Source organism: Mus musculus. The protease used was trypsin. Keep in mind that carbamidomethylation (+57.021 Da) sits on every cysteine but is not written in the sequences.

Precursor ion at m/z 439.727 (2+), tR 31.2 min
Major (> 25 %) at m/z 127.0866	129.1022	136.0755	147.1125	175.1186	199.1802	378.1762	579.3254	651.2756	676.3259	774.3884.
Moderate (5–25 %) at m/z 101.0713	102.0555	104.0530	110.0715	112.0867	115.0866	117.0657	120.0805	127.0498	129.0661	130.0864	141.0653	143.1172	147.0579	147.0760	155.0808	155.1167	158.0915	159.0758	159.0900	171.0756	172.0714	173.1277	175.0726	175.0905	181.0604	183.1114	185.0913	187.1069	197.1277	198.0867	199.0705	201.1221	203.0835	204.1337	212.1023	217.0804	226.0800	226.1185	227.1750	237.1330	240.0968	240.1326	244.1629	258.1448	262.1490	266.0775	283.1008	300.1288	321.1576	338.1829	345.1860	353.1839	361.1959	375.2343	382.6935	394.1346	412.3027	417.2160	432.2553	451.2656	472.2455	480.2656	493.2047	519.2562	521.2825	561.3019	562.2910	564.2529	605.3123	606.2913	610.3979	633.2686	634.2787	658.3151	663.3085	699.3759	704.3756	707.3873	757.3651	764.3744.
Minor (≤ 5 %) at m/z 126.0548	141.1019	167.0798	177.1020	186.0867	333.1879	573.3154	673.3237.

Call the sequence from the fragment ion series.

The precursor has m/z 439.727 and charge 2+, which gives a neutral mass of 877.439 Da.

y ladder (C-terminus first), start = water + proton (19.018):
y1 175.1186: +156.1008 = R
y2 338.1829: +163.0643 = Y
y3 451.2656: +113.0827 = L/I
y4 579.3254: +128.0598 = Q
y5 707.3873: +128.0619 = Q
Whole peptide (MH+) minus the last y ion: 171.06 = a gap (could be G + N, in either order)

The b series is read from the N-terminus and starts from a proton (1.007):
b2 172.0714: +171.0641 = a gap (could be G + N, in either order)
b3 300.1288: +128.0574 = Q

Combined: (171.0641 Da)QQLYR. These steps give only the mass of each gap. Read L as L or I.

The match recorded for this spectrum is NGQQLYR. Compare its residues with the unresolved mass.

NG accounts for the 171.0641 gap (calc. 171.064).
The whole peptide comes to 877.441 Da, against 877.439 measured.

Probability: 98%
Assignments: [(101.0713, "Q immonium"), (112.0867, "R-NH3 immonium"), (136.0755, "Y immonium"), (158.0915, "y1-NH3"), (172.0714, "b2"), (175.1186, "y1"), (283.1008, "b3-NH3"), (300.1288, "b3"), (321.1576, "y2-NH3"), (338.1829, "y2"), (451.2656, "y3"), (562.2910, "y4-NH3"), (579.3254, "y4"), (707.3873, "y5")]